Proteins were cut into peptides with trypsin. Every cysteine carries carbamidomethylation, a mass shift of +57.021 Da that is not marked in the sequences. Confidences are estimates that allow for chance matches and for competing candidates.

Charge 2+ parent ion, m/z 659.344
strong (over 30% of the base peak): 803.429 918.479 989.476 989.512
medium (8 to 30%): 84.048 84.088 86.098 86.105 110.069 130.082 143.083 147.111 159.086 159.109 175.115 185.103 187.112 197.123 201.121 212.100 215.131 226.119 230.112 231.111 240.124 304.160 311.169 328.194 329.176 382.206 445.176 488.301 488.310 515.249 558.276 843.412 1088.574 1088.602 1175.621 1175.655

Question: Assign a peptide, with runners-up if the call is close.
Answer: AASVADWEEIVK
ID confidence: 0.99

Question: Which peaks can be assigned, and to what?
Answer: 147.111 -> y1 +K | 488.310 -> y4 +EIV | 803.429 -> y6 +WE | 989.476 -> y8 +AD | 1088.574 -> y9 +V | 143.083 -> b2 +AA | 230.112 -> b3 +S | 329.176 -> b4 +V | 515.249 -> b6 +AD | 212.100 -> b3-H2O | 311.169 -> b4-H2O | 382.206 -> b5-H2O | 86.098 -> imm. L/I

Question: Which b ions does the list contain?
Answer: b2, b3, b4 and b6.

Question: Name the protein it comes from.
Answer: Acetone carboxylase subunit beta (BB406_06760, A0AAE5P038, Helicobacter pylori), residues 584 to 595 (other genes whose proteins hold it: 27).

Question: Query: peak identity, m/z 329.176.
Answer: For m/z 329.176, the assignment is b4: the first 4 residues (AASV), charge 1+.

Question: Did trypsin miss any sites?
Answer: No.